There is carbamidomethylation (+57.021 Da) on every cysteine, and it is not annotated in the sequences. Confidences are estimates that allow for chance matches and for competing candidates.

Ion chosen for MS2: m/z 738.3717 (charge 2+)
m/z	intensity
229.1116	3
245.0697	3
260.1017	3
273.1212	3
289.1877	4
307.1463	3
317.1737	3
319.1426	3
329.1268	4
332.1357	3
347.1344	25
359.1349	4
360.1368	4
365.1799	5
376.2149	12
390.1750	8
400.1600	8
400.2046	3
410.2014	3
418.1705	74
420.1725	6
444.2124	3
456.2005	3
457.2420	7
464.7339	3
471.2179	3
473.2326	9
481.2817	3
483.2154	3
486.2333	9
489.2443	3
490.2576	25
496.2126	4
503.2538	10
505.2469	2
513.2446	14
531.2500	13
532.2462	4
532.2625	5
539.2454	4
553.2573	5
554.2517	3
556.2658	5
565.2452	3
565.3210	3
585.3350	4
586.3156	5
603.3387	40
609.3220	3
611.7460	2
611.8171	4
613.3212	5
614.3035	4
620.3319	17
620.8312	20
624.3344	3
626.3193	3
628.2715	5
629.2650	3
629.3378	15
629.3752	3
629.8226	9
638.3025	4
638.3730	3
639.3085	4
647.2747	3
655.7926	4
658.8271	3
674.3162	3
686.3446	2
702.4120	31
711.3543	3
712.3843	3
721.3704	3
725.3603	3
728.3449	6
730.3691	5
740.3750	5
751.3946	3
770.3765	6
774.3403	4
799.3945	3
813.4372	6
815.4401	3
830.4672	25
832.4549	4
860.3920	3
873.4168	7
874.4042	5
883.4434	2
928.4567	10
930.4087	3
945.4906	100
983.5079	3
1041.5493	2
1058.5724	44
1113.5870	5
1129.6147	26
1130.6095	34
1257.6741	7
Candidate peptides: no reliable match
Neutral mass: 1474.729 Da

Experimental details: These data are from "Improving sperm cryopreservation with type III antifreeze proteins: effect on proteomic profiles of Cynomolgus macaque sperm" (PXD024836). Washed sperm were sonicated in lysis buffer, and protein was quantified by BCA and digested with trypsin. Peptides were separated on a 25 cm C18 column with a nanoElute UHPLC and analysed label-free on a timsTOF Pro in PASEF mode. Recorded for this sample: organism: Macaca fascicularis; material: sperm. Protease: trypsin. MS used: timsTOF Pro.